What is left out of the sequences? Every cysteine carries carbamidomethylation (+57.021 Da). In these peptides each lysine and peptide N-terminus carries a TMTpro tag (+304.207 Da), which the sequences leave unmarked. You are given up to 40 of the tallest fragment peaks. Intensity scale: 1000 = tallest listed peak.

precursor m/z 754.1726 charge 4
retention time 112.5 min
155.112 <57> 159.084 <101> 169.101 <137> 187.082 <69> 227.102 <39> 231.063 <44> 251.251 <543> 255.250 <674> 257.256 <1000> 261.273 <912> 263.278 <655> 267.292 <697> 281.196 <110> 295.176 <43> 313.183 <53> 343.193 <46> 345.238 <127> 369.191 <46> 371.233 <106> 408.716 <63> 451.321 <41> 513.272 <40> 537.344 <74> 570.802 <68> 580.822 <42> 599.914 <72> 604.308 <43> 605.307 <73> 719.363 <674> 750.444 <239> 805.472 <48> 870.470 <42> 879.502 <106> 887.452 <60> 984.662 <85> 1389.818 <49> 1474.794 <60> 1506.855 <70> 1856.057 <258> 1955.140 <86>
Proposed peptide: NGENPAATVVEQGEDITTKK
Conf.: fairly confident, 90%
PTMs: only the fixed ones | Precursor error: +2.1 ppm | Share of listed intensity explained: 21% | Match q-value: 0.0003 | Order not fixed by the main ion series: N1-N4, P5-A6, A7-T8, V10-Q12, G13-D15, I16-T17, T18-K19
Peak annotations: y1 451.321, y3 984.662, y5++ 599.914, y8++ 750.444, y11 1856.057, y12 1955.140, b4 719.363, b6 887.452, y9-H2O++ 805.472, y10-NH3++ 870.470

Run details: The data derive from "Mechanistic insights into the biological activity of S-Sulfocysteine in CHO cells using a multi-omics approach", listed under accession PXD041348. Species sampled: Cricetulus griseus. The sample: run type: fraction series; strain: CHO-K1 GS; material: cells; extract: tryptic peptides, high pH reversed-phase fraction; fraction: fraction 2. The protease used was trypsin. Acquired on timsTOF Pro.